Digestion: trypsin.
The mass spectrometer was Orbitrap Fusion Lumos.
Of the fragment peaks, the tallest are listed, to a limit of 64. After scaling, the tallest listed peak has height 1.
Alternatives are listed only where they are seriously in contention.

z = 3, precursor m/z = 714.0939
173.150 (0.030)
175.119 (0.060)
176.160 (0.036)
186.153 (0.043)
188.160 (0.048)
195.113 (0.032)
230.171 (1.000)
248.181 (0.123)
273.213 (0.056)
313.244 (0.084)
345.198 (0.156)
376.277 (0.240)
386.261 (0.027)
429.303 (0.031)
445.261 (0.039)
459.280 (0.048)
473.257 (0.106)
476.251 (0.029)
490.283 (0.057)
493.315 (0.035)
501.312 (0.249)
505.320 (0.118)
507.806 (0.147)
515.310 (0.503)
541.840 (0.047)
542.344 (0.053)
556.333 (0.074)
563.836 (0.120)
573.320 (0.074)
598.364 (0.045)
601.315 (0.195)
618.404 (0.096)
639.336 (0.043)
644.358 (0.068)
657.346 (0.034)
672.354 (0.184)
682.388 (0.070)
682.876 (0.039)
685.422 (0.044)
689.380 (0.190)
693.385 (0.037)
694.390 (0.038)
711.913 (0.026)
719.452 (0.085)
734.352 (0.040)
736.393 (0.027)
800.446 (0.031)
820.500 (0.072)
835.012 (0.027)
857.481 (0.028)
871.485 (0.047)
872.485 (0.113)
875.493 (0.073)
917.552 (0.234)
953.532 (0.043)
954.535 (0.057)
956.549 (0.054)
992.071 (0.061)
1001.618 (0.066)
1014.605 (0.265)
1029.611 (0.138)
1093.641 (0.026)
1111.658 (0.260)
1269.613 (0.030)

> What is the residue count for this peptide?
Peptide length = 13 residues.

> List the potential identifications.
{"(tmt)-DQQAK(tmt)PPPTTLEK(tmt)": 0.99}

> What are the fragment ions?
195.11 int. PP
230.17 tag ion
345.20 b1
376.28 y1
429.30 int. AK(tmt)
445.26 a2
459.28 y6++
473.26 b2
505.32 y2
507.81 y7++
515.31 b5++
556.33 y8++
563.84 b6++
573.32 a3
601.32 b3
618.40 y3
639.34 int. PPTTLE
644.36 a4
672.35 b4
685.42 int. QQAK(tmt)
719.45 y4
820.50 y5
917.55 y6
1001.62 a5
1014.61 y7
1029.61 b5
1093.64 y8-H2O
1111.66 y8

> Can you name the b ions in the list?
b1, b2, b3, b4, b5 and b6.